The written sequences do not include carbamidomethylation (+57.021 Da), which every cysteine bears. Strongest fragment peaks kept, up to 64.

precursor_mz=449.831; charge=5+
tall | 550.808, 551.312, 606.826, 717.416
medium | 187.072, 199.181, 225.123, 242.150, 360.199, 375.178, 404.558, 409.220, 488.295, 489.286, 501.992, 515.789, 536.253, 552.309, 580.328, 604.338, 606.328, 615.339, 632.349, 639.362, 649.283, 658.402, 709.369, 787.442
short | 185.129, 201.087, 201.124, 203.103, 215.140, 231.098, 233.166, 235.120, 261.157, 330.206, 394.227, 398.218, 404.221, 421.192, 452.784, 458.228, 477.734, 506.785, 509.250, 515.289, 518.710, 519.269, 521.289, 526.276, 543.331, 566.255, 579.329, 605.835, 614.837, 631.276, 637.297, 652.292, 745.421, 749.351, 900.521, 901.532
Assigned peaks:
* 261.157 = y2
* 398.218 = y3
* 526.276 = y4
* 639.362 = y5
* 409.220 = b11^3
* 458.228 = b12^3
* 509.250 = y4-17
Proposed peptide: IKPHQGQHIGEM[Oxidation]SFLQHNK
Confidence in the match: high
Formula: C98H153N31O28S | Theoretical neutral mass: 2244.1222 Da | Matched intensity: 8% | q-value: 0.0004 | Source protein: Vascular endothelial growth factor A, long form (VEGFA, P15692) | Position in protein: 289-307 | Protein's organism: Homo sapiens | Measured neutral mass: 2244.119 Da | Residues the ladder does not order: I1-E11, S13-F14, N18-K19

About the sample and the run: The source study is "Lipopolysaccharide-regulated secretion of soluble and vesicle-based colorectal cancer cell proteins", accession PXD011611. The sample analysed here came from Homo sapiens. Six colorectal cancer cell lines were exposed to lipopolysaccharide or left untreated to mimic perioperative bacterial product exposure. Their secretomes were split into soluble and extracellular vesicle fractions and profiled by label-free proteomics. Sample details: health: colorectal cancer. Digest: trypsin. MS2 spectra: HCD, acquired on Q Exactive.